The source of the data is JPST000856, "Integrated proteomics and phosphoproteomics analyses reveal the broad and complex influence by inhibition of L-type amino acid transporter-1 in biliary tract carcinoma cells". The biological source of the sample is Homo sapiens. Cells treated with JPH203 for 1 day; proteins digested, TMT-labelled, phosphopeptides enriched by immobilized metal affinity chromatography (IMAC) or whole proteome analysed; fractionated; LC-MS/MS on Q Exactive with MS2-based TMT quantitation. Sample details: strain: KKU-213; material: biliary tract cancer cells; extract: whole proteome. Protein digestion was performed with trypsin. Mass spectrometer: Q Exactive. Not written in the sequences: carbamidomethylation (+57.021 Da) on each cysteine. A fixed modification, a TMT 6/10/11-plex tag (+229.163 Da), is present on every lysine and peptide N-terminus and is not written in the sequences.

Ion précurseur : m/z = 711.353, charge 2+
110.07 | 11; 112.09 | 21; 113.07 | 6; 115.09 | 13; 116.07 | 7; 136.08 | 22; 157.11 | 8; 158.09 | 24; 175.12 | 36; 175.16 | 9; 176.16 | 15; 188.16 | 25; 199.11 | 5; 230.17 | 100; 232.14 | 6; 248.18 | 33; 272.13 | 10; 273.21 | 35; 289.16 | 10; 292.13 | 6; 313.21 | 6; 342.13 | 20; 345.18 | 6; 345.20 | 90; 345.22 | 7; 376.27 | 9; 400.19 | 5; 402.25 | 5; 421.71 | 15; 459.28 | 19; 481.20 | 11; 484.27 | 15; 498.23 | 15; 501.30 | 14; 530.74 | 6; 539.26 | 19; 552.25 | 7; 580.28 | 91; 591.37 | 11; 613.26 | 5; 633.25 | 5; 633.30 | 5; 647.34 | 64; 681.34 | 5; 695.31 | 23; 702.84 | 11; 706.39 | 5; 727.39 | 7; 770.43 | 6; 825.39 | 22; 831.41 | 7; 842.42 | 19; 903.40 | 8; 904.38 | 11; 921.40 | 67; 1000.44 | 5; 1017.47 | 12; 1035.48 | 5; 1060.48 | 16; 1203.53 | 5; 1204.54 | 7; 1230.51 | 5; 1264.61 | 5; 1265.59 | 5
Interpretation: N[Deamidated]RPEDYQGGR (99%)
Mods: deamidation on N1
Molecular formula: C56[13C]4H93N18[15N]O21
Monoisotopic mass: 1420.6898 Da
Bond coverage: 7 of 9
Organism: Homo sapiens
Residues whose order the peaks leave open: P3-E4, Y6-Q7
Fragment matches: y1 (175.12); y2 (232.14); y3 (289.16); y5 (580.28); y6 (695.31); y8 (921.40); y9(2+) (539.26); b1 (345.20); b2 (501.30); b4 (727.39); b5 (842.42); b5(2+) (421.71); y1-H2O (157.11); y1-NH3 (158.09); y3-NH3 (272.13); y4-NH3 (400.19); y8-H2O (903.40); y8-NH3 (904.38); y9-NH3 (1060.48); y9-NH3(2+) (530.74); b2-NH3 (484.27); b5-NH3 (825.39); prec-NH3(2+) (702.84); int YQ (292.13); int PED (342.13); int RPED (498.23); int PEDYQ (633.25); R-NH3 immonium (112.09); Y immonium (136.08); cleaved tag (230.17)